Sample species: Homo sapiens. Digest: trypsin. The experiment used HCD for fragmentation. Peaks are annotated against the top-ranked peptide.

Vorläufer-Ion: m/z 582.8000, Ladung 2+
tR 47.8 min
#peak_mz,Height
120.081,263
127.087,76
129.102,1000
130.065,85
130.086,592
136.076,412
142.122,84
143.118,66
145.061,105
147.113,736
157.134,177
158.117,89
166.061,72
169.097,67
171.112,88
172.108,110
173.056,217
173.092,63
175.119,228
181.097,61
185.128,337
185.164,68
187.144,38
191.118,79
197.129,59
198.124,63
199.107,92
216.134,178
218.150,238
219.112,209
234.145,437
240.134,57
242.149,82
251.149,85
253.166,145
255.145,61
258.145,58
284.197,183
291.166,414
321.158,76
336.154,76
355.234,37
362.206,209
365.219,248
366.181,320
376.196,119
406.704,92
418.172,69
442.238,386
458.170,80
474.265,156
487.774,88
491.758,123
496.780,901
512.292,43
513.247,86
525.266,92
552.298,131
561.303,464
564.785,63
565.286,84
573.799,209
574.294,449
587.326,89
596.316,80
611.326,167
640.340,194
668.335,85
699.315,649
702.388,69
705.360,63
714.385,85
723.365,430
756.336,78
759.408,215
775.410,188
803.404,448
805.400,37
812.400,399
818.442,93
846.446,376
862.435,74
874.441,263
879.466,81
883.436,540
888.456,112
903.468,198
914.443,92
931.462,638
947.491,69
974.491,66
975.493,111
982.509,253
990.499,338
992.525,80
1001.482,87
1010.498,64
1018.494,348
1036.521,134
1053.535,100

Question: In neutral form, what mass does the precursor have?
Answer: Multiplying (m/z − 1.00728) by 2 gives a neutral mass of 1163.585 Da.

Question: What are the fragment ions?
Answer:
y1-H2O: 129.102
y1-NH3: 130.086
Y immonium: 136.076
a1: 145.061
y1: 147.113
int PT-CO: 171.112
b1: 173.056
int PT-H2O: 181.097
int PT: 199.107
y2-H2O: 216.134
y2: 234.145
a2: 258.145
y3: 291.166
int TYA: 336.154
y4: 362.206
b3: 442.238
y9-H2O²⁺: 487.774
y9²⁺: 496.780
y5: 525.266
prec-H2O²⁺: 573.799
prec-NH3²⁺: 574.294
b5: 640.340
y7-H2O: 705.360
y7: 723.365
a6: 775.410
b6: 803.404
a7: 846.446
y8-NH3: 862.435
b7: 874.441
y8: 879.466
a8: 903.468
b8-NH3: 914.443
b8: 931.462
a9: 990.499
b9: 1018.494

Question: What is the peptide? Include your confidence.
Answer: [+43.0058]-EIRPTYAGSK [0.99]

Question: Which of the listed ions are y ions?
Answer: y1, y2, y3, y4, y5, y7, y8 and y9.